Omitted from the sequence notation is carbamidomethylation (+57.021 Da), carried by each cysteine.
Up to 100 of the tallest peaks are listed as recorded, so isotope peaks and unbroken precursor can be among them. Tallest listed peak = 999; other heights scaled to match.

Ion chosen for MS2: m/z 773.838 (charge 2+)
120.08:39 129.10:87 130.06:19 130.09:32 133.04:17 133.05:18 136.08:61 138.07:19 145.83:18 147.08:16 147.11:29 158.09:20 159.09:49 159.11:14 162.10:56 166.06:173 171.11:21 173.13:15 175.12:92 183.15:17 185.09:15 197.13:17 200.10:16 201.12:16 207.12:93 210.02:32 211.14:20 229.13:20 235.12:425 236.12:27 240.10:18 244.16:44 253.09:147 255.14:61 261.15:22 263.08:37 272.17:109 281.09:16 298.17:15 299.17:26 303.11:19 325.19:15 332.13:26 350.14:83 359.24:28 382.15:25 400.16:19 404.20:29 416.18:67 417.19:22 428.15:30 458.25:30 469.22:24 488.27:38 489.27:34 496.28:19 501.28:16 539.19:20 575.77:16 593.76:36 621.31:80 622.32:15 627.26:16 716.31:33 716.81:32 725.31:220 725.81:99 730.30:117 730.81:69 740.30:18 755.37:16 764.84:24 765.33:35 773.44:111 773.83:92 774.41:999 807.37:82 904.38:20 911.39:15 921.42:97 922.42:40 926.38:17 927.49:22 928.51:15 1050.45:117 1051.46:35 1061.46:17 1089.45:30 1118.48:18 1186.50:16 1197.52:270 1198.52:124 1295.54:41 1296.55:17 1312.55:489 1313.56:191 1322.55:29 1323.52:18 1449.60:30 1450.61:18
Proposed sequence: PHDFENGEYWPR, 99%
Molecular formula: C71H91N19O21 | Bond coverage: 10 of 11 | Organism: Homo sapiens | Measured neutral mass: 1545.661 Da | Order not shown by the fragments: G7-E8
Explained peaks: 120.08 immonium F, 136.08 immonium Y, 158.09 y1-NH3, 159.09 immonium W, 175.12 y1, 207.12 a2, 235.12 b2, 236.12 b2 isotope, 253.09 int. HD, 255.14 y2-NH3, 272.17 y2, 332.13 b3-H2O, 350.14 b3, 400.16 int. HDF, 404.20 y6++, 458.25 y3, 621.31 y4, 716.31 y11-H2O++, 716.81 y11-H2O++ isotope, 725.31 y11++, 725.81 y11++ isotope, 740.30 b6, 764.84 precursor-H2O++, 765.33 precursor-NH3++, 807.37 y6, 904.38 y7-NH3, 921.42 y7, 922.42 y7 isotope, 1050.45 y8, 1051.46 y8 isotope, 1197.52 y9, 1198.52 y9 isotope, 1295.54 y10-NH3, 1296.55 y10-NH3 isotope, 1312.55 y10, 1313.56 y10 isotope, 1449.60 y11, 1450.61 y11 isotope

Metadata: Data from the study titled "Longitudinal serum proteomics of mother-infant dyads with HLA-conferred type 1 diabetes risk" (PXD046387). The sample is from Homo sapiens. Conditions of this sample: material: cord blood serum; clinical group: HLA-conferred type 1 diabetes risk; time: birth. Digestion: trypsin. Fragmentation was carried out by HCD, with Q Exactive HF as the instrument.